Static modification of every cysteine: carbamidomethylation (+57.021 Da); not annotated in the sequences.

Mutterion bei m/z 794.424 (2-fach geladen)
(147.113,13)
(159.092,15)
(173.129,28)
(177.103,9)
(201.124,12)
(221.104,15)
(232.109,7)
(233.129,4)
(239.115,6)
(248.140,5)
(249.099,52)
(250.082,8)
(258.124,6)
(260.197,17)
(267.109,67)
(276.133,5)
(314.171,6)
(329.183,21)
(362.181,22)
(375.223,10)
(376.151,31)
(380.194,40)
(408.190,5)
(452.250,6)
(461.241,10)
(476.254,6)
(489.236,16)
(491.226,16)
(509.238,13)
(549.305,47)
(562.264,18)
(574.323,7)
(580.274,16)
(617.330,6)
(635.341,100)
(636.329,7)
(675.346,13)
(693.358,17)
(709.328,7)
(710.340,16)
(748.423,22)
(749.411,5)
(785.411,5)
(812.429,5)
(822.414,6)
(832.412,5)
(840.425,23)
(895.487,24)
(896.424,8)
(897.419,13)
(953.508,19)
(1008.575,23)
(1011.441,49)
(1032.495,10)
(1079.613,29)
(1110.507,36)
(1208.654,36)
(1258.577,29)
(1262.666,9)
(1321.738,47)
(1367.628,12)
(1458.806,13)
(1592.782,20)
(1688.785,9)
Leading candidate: EHLEALFLPYDLK
Estimated probability: 99%
Theoretical neutral mass: 1586.8344 Da; Backbone bonds with an ion: 11 of 12; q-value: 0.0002; Order not shown by the fragments: P9-Y10
What each peak is: [(147.113, "y1"), (260.197, "y2"), (375.223, "y3"), (635.341, "y5"), (748.423, "y6"), (895.487, "y7"), (1008.575, "y8"), (1079.613, "y9"), (1208.654, "y10"), (1321.738, "y11"), (1458.806, "y12"), (267.109, "b2"), (380.194, "b3"), (509.238, "b4"), (580.274, "b5"), (693.358, "b6"), (840.425, "b7"), (953.508, "b8"), (617.330, "y5-H2O"), (249.099, "b2-H2O"), (362.181, "b3-H2O"), (491.226, "b4-H2O"), (562.264, "b5-H2O"), (675.346, "b6-H2O"), (822.414, "b7-H2O"), (239.115, "a2"), (812.429, "a7"), (785.411, "parent-H2O++"), (314.171, "int(LEA)"), (376.151, "int(PYD)"), (461.241, "int(EALF)"), (489.236, "int(LPYD)")]

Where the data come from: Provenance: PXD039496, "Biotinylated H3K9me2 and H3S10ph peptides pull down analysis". Material from Mus musculus was analysed. Conditions of this sample: strain: EGFP-SSC cell line; material: spermatogonial stem cell lysate; treatment: H3S10ph peptide bait; time: 48 h differentiation co-culture; extract: biotin-streptavidin peptide pull-down, on-bead digest. Digest: trypsin. Mass spectrometer: Orbitrap Fusion Lumos. These are deconvoluted peaks, so an ion of higher charge, the precursor included, can appear at its 1+ m/z.